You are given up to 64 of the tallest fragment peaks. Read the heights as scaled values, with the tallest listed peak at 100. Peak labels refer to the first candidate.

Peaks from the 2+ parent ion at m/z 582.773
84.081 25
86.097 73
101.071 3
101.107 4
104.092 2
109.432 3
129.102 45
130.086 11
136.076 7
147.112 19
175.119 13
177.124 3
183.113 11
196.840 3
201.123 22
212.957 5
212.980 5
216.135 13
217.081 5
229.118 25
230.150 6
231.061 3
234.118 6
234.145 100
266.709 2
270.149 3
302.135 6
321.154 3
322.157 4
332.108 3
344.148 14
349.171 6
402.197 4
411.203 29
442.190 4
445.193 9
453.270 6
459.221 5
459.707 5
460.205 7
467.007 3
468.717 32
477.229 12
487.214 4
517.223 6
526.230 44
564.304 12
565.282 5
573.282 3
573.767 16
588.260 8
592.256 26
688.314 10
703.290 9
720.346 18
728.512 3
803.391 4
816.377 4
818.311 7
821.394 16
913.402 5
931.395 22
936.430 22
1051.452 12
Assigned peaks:
imm(K-NH3) 84.08
imm(L/I) 86.10
imm(Q) 101.07
imm(K) 101.11
y1-H2O 129.10
y1-NH3 130.09
y1 147.11
a2 201.12
y2-H2O 216.14
int. DT 217.08
b2 229.12
int. TK 230.15
int. DD 231.06
y2 234.15
int. DDT 332.11
b3 344.15
y3 349.17
y7-H2O²⁺ 402.20
y7²⁺ 411.20
b4 445.19
y4-H2O 459.22
y8-H2O²⁺ 459.71
y4-NH3 460.21
y8²⁺ 468.72
y4 477.23
int. KDQD 487.21
y9-H2O²⁺ 517.22
y9²⁺ 526.23
b5 573.28
prec-H2O²⁺ 573.77
y5 592.26
b6 688.31
y6 720.35
y7-H2O 803.39
b7 816.38
y7 821.39
b8 931.40
y8 936.43
y9 1051.45
Potential peptides:
1. LDDTKDQDSK (99%)
PTMs: none | Theoretical neutral mass: 1163.5306 Da | Share of listed intensity explained: 83% | Protein: Glutaredoxin-related protein 5, mitochondrial (GLRX5, A6QLZ6) | Protein positions: 149-158 | Cleavage: one end was not made by the enzyme

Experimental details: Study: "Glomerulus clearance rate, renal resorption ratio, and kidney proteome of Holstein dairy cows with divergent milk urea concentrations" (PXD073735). The sample was prepared from Bos taurus. Experimental condition: strain: German Holstein; material: kidney cortex and medulla; medium: total mixed ration, 15% crude protein. For digestion, trypsin was used. The instrument was Q Exactive HF.